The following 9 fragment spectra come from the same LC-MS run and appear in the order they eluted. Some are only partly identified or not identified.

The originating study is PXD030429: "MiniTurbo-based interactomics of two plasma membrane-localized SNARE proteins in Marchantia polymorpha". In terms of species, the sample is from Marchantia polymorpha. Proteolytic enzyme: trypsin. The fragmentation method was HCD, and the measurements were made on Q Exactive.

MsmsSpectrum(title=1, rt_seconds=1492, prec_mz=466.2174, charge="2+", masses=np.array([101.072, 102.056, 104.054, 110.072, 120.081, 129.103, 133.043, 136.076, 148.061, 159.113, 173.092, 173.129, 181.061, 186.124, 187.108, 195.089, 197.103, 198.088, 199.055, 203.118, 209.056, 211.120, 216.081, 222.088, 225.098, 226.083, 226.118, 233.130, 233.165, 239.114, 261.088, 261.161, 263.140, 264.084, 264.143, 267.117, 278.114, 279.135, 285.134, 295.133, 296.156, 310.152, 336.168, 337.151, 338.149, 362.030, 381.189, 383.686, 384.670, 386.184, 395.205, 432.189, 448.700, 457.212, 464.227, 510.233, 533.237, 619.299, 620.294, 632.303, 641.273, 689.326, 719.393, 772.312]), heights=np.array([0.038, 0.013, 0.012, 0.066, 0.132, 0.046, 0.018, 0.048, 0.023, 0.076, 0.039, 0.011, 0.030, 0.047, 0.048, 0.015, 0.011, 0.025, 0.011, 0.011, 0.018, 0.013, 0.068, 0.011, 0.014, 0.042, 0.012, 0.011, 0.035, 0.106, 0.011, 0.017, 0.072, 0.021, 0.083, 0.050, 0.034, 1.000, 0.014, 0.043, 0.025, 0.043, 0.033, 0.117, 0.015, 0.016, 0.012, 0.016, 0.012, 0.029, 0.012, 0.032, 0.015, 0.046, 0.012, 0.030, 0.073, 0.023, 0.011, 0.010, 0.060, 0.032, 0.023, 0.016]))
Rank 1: QNGVTHFE (high)
Chemical formula: C40H58N12O14; Theoretical neutral mass: 930.4195 Da; Backbone bonds with an ion: 6 of 7; Specificity: one end was not made by the enzyme
Labelled peaks:
* 101.07 = a1
* 102.06 = E immonium
* 110.07 = H immonium
* 120.08 = F immonium
* 148.06 = y1
* 225.10 = b2-H2O
* 226.08 = b2-NH3
* 295.13 = y2
* 310.15 = b6-H2O++
* 381.19 = b4-H2O
* 383.69 = b7-H2O++
* 386.18 = internal THF
* 395.21 = internal GVTH
* 432.19 = y3
* 457.21 = prec-H2O++
* 533.24 = y4
* 619.30 = b6-H2O
* 632.30 = y5
* 689.33 = y6

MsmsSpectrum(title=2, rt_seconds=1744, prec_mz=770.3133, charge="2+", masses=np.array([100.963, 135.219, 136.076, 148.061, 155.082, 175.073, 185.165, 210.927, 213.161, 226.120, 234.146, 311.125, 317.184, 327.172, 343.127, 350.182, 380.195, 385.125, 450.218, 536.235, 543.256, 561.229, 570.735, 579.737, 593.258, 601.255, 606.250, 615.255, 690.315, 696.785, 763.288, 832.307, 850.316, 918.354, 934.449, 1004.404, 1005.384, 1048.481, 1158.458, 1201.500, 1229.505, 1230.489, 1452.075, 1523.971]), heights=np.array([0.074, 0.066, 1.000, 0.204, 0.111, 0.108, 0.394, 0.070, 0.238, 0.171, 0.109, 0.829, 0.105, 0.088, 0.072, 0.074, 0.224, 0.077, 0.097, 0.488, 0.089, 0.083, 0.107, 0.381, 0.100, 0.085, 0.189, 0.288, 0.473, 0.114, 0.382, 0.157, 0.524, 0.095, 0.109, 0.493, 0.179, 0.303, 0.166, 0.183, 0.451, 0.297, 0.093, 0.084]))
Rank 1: SSDDRSDSPGPGAYE (very high)
Chemical formula: C61H90N18O29; Theoretical neutral mass: 1538.6121 Da; Backbone bonds with an ion: 9 of 14; Specificity: one end was not made by the enzyme
Labelled peaks:
* 136.08 = Y immonium
* 148.06 = y1
* 155.08 = internal PG
* 175.07 = b2
* 226.12 = internal PGA
* 311.13 = y2
* 380.20 = internal PGPGA
* 536.24 = y5
* 543.26 = internal PGPGAY
* 561.23 = b5
* 570.74 = b12-H2O++
* 579.74 = b12++
* 593.26 = y6
* 606.25 = b13-H2O++
* 615.26 = b13++
* 690.32 = y7
* 696.79 = b14++
* 763.29 = b7
* 832.31 = b8-H2O
* 850.32 = b8
* 1004.40 = b10
* 1158.46 = b12
* 1229.51 = b13

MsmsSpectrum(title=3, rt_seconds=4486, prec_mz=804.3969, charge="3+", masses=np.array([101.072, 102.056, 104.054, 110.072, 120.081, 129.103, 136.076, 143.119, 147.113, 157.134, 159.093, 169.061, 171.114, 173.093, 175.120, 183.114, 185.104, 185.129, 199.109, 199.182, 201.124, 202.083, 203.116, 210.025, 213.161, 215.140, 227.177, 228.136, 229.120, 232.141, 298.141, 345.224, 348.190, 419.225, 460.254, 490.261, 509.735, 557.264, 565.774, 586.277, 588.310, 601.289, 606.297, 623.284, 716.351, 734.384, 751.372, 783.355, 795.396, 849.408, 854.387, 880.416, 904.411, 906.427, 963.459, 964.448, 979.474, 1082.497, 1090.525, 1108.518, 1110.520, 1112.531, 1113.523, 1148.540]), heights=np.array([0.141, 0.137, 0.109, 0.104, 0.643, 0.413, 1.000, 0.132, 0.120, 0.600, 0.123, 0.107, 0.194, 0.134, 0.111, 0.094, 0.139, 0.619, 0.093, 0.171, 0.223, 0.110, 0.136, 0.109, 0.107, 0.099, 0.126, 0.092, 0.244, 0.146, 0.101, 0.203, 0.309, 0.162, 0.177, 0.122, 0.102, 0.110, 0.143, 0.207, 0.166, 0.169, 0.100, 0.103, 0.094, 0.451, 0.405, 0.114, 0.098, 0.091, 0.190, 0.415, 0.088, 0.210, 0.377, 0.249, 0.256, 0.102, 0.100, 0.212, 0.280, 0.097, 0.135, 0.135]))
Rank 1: LAYPSKEDPEAVEVEYQDLGR picked at isotope +3 (very high)
Chemical formula: C106H162N26O38; Theoretical neutral mass: 2407.1543 Da; Backbone bonds with an ion: 13 of 20
Labelled peaks:
* 101.07 = Q immonium
* 102.06 = E immonium
* 136.08 = Y immonium
* 143.12 = internal AV-CO
* 157.13 = a2
* 171.11 = internal AV
* 175.12 = y1
* 185.13 = b2
* 201.12 = internal VE-CO
* 229.12 = internal VE
* 232.14 = y2
* 298.14 = internal PEA
* 345.22 = y3
* 348.19 = b3
* 460.25 = y4
* 557.26 = b10-NH3++
* 565.77 = b10++
* 588.31 = y5
* 601.29 = b11++
* 751.37 = y6
* 880.42 = y7
* 979.47 = y8
* 1090.53 = y9-H2O
* 1108.52 = y9
* 1112.53 = y19++
* 1113.52 = b10-NH3

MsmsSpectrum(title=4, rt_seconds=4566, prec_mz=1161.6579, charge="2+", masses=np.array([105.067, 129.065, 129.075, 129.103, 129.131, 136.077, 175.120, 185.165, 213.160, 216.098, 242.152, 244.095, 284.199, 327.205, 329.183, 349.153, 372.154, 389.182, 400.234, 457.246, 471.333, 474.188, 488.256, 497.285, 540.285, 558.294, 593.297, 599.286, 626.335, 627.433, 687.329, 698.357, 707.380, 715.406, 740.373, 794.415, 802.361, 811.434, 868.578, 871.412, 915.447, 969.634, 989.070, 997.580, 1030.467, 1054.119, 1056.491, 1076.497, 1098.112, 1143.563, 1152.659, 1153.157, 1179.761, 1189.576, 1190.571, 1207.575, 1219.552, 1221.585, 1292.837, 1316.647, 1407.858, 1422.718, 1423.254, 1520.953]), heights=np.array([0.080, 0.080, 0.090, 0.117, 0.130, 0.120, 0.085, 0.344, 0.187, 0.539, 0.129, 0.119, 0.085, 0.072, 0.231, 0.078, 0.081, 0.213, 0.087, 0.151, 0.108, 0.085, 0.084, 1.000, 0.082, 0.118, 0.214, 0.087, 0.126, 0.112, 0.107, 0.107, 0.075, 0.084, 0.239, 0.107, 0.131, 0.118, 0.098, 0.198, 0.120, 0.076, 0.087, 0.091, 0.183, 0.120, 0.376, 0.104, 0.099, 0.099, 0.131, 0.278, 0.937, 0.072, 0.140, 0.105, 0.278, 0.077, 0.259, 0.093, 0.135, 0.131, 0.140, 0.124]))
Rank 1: SQLQTEDIDIPLTQIRPVKK (very high)
Chemical formula: C102H176N28O33; Theoretical neutral mass: 2321.2955 Da; Backbone bonds with an ion: 13 of 19; Specificity: one end was not made by the enzyme
Labelled peaks:
* 129.10 = y1-H2O
* 216.10 = b2
* 242.15 = internal QL
* 329.18 = b3
* 457.25 = b4
* 471.33 = y4
* 474.19 = internal QTED
* 540.29 = b5-H2O
* 558.29 = b5
* 627.43 = y5
* 687.33 = b6
* 802.36 = b7
* 868.58 = y7
* 915.45 = b8
* 969.63 = y8
* 989.07 = y17-NH3++
* 997.58 = y17++
* 1030.47 = b9
* 1054.12 = y18++
* 1143.56 = b10
* 1152.66 = prec-H2O++
* 1153.16 = prec-NH3++
* 1179.76 = y10
* 1292.84 = y11
* 1407.86 = y12
* 1520.95 = y13

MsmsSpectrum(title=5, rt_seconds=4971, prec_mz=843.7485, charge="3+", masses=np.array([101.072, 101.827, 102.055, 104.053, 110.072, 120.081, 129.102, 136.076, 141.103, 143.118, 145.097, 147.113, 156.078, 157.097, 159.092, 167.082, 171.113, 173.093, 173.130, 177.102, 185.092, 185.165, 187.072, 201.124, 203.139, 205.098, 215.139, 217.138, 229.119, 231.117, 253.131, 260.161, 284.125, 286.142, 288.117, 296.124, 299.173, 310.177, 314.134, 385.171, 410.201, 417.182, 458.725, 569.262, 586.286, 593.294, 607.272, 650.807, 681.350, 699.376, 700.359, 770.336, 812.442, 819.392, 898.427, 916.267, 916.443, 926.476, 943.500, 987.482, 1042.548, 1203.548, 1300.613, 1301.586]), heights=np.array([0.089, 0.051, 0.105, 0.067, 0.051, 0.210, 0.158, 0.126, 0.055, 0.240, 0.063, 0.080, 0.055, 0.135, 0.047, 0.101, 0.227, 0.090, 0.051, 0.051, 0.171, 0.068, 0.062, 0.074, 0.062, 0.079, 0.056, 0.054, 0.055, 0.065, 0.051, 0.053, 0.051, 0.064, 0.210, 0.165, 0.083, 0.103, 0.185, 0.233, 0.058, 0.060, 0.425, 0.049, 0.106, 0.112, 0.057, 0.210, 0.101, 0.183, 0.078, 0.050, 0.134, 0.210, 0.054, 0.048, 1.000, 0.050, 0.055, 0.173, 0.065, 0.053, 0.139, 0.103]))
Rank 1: TADIGQIIMVGEPSEAPPEGPEYK picked at isotope +1 (very high)
Chemical formula: C111H174N26O39S; Theoretical neutral mass: 2527.2152 Da; Backbone bonds with an ion: 15 of 23
Labelled peaks:
* 101.07 = Q immonium
* 102.06 = E immonium
* 104.05 = M immonium
* 129.10 = y1-H2O
* 136.08 = Y immonium
* 143.12 = internal IG-CO
* 145.10 = a2
* 147.11 = y1
* 157.10 = internal VG
* 167.08 = internal PS-H2O
* 171.11 = internal IG
* 173.09 = b2
* 185.09 = internal PS
* 187.07 = internal AD
* 201.12 = internal DI-CO
* 229.12 = internal DI
* 231.12 = internal MV
* 284.13 = internal GEP
* 286.14 = internal DIG
* 288.12 = b3
* 296.12 = internal EPS-H2O
* 299.17 = internal IGQ
* 310.18 = y2
* 314.13 = internal EPS
* 385.17 = internal PSEA
* 410.20 = y7++
* 417.18 = internal MVGE
* 458.73 = y8++
* 569.26 = b6-NH3
* 586.29 = b6
* 593.29 = y5
* 607.27 = internal PPEGPE
* 650.81 = y12++
* 681.35 = b7-H2O
* 699.38 = b7
* 812.44 = b8
* 819.39 = y7
* 898.43 = y8-H2O
* 916.44 = y8
* 926.48 = b9-NH3
* 943.50 = b9
* 987.48 = y9
* 1042.55 = b10
* 1203.55 = y11
* 1300.61 = y12

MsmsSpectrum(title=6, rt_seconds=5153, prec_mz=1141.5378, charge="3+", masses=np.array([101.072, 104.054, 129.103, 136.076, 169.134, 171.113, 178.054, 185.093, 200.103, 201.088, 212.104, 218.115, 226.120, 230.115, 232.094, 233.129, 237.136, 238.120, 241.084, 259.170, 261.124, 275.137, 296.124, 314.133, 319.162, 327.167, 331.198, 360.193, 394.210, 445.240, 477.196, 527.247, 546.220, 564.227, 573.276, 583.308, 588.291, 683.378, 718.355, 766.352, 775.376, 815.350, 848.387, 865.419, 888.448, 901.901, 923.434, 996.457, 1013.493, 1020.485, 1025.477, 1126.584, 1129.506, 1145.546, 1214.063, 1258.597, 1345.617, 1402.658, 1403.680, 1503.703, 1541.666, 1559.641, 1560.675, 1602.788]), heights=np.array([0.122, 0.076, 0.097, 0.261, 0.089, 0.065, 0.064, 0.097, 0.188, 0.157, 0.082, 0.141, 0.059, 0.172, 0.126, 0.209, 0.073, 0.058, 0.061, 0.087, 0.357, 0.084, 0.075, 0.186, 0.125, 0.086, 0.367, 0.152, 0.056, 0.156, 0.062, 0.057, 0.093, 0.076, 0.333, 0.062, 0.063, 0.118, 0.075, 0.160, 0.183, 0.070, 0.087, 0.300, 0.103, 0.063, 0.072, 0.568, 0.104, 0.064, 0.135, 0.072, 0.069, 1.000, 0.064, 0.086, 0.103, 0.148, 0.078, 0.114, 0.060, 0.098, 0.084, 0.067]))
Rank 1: VHQTEGNVMPTDYSPYVTGSLPC[Carbamidomethyl]LGSWNPSK picked at isotope +1 (high)
Chemical formula: C150H225N39O49S2; Theoretical neutral mass: 3420.5755 Da; Backbone bonds with an ion: 12 of 30
Labelled peaks:
* 101.07 = Q immonium
* 104.05 = M immonium
* 129.10 = y1-H2O
* 136.08 = Y immonium
* 171.11 = internal LG
* 185.09 = internal SP
* 212.10 = internal NP
* 230.12 = internal QT
* 233.13 = internal PY-CO
* 237.14 = b2
* 261.12 = internal PY
* 296.12 = internal PTD-H2O
* 314.13 = internal PTD
* 331.20 = y3
* 360.19 = internal PYV
* 445.24 = y4
* 477.20 = internal PTDY
* 564.23 = internal PTDYS
* 573.28 = y10++
* 718.36 = y6
* 766.35 = b7
* 775.38 = y7
* 848.39 = b8-NH3
* 865.42 = b8
* 888.45 = y8
* 901.90 = b16-NH3++
* 923.43 = y17-NH3++
* 996.46 = b9
* 1145.55 = y10
* 1402.66 = y13
* 1541.67 = b14-H2O
* 1602.79 = y15

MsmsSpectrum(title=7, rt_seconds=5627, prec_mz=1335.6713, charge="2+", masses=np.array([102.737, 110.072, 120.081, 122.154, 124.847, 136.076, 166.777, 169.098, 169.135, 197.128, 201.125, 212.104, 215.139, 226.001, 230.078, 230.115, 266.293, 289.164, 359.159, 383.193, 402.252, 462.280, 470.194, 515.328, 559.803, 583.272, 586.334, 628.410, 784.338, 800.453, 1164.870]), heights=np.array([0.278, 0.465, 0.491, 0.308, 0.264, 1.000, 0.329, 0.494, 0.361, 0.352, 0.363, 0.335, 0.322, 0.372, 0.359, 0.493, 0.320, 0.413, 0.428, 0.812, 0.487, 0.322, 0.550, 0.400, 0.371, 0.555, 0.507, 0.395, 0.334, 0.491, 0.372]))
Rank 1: QETQISDFLTASGTFQDGDILLNR picked at isotope +1 (high)
Chemical formula: C115H181N31O42; Theoretical neutral mass: 2668.2980 Da; Backbone bonds with an ion: 6 of 23
Labelled peaks:
* 120.08 = F immonium
* 230.12 = a2
* 289.16 = y2
* 359.16 = b3
* 402.25 = y3
* 470.19 = b4-NH3
* 515.33 = y4
* 583.27 = b5-NH3
* 628.41 = y5
* 784.34 = b7-H2O
* 800.45 = y7

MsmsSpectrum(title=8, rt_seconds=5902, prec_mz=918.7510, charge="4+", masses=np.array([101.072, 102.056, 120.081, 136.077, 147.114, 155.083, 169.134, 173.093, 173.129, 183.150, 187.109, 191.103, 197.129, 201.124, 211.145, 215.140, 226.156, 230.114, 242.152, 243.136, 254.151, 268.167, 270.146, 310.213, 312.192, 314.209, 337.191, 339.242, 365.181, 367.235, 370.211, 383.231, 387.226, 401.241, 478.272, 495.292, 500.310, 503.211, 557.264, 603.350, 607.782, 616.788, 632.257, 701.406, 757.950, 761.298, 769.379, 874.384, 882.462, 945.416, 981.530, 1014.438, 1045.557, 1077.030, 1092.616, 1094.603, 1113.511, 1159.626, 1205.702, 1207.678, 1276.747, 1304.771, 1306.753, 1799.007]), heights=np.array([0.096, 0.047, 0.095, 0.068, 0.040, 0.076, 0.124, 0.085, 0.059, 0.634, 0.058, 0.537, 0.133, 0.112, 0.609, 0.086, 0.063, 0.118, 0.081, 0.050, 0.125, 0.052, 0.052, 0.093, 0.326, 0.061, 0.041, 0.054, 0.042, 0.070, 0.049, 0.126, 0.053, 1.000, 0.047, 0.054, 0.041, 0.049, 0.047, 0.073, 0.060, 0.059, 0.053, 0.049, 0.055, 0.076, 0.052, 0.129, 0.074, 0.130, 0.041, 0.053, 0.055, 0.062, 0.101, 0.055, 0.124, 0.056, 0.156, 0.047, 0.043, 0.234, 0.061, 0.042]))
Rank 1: AGDSTAEELASVTQLQGPVLPIISERPAVELVPITA (low)
Labelled peaks:
* 101.07 = a2
* 102.06 = E immonium
* 173.09 = y2-H2O
* 191.10 = y2
* 254.15 = internal GPV
* 268.17 = internal PAV
* 310.21 = internal PVL
* 312.19 = internal PIT
* 314.21 = internal IIS
* 367.24 = internal GPVL
* 370.21 = internal QLQ
* 383.23 = y4-H2O
* 401.24 = y4
* 500.31 = y5
* 503.21 = b6
* 632.26 = b7
* 761.30 = b8
* 874.38 = b9
* 945.42 = b10
* 1014.44 = b11-H2O
* 1113.51 = b12-H2O

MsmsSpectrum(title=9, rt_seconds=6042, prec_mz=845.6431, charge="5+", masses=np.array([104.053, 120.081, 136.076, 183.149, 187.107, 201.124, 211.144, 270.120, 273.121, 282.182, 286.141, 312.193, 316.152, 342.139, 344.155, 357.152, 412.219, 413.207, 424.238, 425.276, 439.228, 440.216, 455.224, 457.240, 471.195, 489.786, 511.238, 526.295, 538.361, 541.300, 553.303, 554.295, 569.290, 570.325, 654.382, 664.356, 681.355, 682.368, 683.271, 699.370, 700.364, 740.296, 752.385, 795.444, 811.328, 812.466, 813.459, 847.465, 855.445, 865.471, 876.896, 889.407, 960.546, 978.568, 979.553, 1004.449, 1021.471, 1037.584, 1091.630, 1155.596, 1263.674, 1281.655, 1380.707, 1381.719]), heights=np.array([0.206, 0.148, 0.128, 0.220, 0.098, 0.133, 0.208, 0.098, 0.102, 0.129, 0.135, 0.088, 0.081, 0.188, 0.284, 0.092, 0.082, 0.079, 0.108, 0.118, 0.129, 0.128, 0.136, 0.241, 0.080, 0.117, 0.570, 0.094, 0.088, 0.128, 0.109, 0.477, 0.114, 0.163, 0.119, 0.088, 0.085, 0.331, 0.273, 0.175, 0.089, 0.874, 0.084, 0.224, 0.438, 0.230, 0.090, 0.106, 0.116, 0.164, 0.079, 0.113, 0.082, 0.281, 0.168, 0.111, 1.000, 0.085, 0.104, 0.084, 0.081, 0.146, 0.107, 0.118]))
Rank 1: unknown